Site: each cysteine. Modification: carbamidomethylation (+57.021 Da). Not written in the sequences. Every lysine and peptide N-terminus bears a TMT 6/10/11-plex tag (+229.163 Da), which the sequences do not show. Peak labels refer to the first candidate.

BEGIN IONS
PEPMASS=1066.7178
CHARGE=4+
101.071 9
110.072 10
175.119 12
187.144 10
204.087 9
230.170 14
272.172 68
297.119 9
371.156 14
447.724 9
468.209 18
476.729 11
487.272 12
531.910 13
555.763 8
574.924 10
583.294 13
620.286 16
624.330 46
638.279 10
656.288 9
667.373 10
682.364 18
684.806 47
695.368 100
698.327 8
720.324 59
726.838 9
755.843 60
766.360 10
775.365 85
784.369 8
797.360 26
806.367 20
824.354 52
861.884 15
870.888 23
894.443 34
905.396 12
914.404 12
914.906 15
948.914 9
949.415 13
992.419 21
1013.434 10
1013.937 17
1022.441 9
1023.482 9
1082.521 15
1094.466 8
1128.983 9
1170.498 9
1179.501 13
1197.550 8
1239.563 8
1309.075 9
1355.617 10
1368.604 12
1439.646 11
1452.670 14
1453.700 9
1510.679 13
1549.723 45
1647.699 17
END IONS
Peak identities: 695.368 is b5, 775.365 is y15-H3PO4 2+, 272.172 is y2, 755.843 is b13 2+, 720.324 is b12 2+, 824.354 is y15 2+, 684.806 is b11 2+, 624.330 is b4, 1549.723 is y15-H3PO4, 894.443 is y8-H3PO4, 797.360 is b14-H2O 2+, 870.888 is b15 2+, 992.419 is y8, 806.367 is b14 2+, 682.364 is y6-H3PO4, 468.209 is internal-PPSAD, 1647.699 is y15, 1013.937 is b18-H2O 2+ M+1, 620.286 is b10 2+, 914.906 is b16 2+ M+1, 861.884 is b15-H2O 2+, 1082.521 is y10-H3PO4, 1452.670 is y14-H3PO4, 230.170 is cleaved tag, 371.156 is internal-PSAD, 583.294 is y5-H3PO4, 1179.501 is b22-H2O 2+, 1510.679 is b13, 949.415 is b17-H2O 2+ M+1, 905.396 is b16-H2O 2+, 487.272 is b3, 1368.604 is b11, 175.119 is y1, 914.404 is b16 2+, 1439.646 is b12, 476.729 is b7 2+, 110.072 is H immonium, 667.373 is a5, 1355.617 is y13-H3PO4, 1013.434 is b18-H2O 2+, 1023.482 is b8, 948.914 is b17-H2O 2+, 1022.441 is b18 2+, 726.838 is y14-H3PO4 2+, 101.071 is Q immonium, 1309.075 is b24 2+, 1128.983 is b21-H2O 2+, 447.724 is y8-H3PO4 2+, 555.763 is b9 2+, 1094.466 is b20 2+, 1197.550 is y11-H3PO4, 1239.563 is b10
Likeliest peptide: EGAHAPCASEEAATESSESGSTLQPPSADSTPDVNQS(ph)PR, almost certain, 99%
Error: +0.8 ppm; Share of listed intensity explained: 91%; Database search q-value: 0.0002; Source protein: MAP kinase-activating death domain protein (Madd, O08873); Organism: Rattus norvegicus; Neutral mass: 4262.842 Da; Order not shown by the fragments: E1-A3, P6-C7, S17-E18, S19-G20, S21-Q24, P25-T31, P32-S37

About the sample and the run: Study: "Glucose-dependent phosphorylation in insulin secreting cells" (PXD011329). Source species: Rattus norvegicus. Sample conditions: strain: INS-1E; material: cell lysate; medium: Krebs-Ringer bicarbonate HEPES buffer; extract: TiO2 phosphopeptide-enriched; multiplexed conditions: high glucose 16.7 mM and low glucose 2.5 mM at 5, 30 and 60 min. The proteins were cleaved with trypsin. Which instrument? LTQ Orbitrap Elite.